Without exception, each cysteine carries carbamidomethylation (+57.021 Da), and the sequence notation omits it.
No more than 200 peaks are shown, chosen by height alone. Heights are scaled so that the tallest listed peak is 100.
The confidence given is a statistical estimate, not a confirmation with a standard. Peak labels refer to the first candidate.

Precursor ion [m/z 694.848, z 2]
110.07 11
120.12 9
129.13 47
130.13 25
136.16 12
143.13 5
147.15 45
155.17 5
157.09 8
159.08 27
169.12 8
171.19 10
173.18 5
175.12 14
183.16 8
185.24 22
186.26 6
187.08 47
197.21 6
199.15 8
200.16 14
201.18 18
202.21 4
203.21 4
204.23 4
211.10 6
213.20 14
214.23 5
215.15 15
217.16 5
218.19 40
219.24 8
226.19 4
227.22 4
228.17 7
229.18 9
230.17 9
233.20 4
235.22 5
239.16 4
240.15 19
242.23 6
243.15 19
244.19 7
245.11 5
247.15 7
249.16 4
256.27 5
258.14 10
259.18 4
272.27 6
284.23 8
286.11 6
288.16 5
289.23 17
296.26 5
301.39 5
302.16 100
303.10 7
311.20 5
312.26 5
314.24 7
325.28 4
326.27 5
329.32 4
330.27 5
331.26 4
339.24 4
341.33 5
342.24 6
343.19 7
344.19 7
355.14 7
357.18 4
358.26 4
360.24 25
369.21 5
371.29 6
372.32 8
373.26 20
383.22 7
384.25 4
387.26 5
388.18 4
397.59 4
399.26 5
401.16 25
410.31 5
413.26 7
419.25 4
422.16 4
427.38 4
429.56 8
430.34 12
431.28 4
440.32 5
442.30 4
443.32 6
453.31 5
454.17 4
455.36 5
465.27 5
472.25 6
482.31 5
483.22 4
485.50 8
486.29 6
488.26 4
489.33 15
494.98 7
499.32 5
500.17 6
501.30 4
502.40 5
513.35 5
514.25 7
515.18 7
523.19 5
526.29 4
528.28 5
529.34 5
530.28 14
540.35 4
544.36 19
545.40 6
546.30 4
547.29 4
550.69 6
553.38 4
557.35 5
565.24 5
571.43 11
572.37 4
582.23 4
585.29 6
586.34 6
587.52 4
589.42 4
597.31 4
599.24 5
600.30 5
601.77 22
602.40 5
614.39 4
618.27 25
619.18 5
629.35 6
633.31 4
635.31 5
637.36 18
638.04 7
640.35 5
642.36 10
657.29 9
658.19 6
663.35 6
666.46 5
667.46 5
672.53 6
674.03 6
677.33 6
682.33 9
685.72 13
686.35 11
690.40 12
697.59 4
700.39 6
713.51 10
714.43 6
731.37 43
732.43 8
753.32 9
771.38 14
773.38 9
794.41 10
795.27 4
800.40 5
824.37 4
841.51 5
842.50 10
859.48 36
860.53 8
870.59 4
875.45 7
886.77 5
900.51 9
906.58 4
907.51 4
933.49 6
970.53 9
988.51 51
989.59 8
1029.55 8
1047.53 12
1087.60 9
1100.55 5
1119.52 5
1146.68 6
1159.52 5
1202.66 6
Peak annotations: 147.15: y(1) +K, 218.19: y(2) +A, 289.23: y(3) +A, 360.24: y(4) +A, 489.33: y(5) +E, 618.27: y(6) +E, 731.37: y(7) +L, 859.48: y(8) +K, 430.34: y(8)²⁺, 988.51: y(9) +E, 1087.60: y(10) +V, 544.36: y(10)²⁺, 1202.66: y(11) +D, 637.36: y(12)²⁺ +A, 187.08: b(2) +DA, 302.16: b(3) +D, 401.16: b(4) +V, 530.28: b(5) +E, 771.38: b(7) +KL, 900.51: b(8) +E, 1029.55: b(9) +E, 1100.55: b(10) +A, 129.13: y(1)-H2O, 200.16: y(2)-H2O, 201.18: y(2)-NH3, 342.24: y(4)-H2O, 841.51: y(8)-H2O, 842.50: y(8)-NH3, 970.53: y(9)-H2O, 169.12: b(2)-H2O, 383.22: b(4)-H2O, 640.35: b(6)-H2O, 753.32: b(7)-H2O, 159.08: a(2), 373.26: a(4), 685.72: parent-H2O²⁺, 619.18: y(6)+i, 732.43: y(7)+i, 860.53: y(8)+i, 989.59: y(9)+i
Possible sequences:
* DADVEKLEEAAAK, probability 99%
Formula: C58H97N15O24; Monoisotopic mass: 1387.6831 Da; Protein: Uncharacterized protein (SPN3US_0053, G5DEE6); Protein positions: 348-360; Peptide ends: one end was not made by the enzyme

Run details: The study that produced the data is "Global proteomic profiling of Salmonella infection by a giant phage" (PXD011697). Sample species: Salmonella phage SPN3US. Recorded for this sample: material: cells; medium: M9CA medium with glucose. Protease: trypsin. The instrument used was Orbitrap Fusion Lumos. Fragment m/z values are accurate only to about 0.5.